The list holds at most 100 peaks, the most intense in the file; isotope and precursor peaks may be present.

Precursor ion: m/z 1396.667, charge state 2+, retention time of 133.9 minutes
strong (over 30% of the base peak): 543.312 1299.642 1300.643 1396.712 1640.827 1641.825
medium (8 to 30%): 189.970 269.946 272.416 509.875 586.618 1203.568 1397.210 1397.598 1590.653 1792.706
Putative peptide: VFLEDTGQDFPLMPNEESSLPAVEK 0.60
Peak annotations:
y12 1299.642
y5 543.312
y15 1640.827
y12 M+1 1300.643
y15 M+1 1641.825

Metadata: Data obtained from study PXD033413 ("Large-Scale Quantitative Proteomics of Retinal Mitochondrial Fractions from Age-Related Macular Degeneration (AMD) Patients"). Derived from Homo sapiens. Experimental condition: material: retinal pigment epithelium, organelle-enriched fraction; clinical group: early AMD (Minnesota Grading System stage 2). Proteolytic enzyme: trypsin. Spectrometer: Orbitrap Fusion Lumos.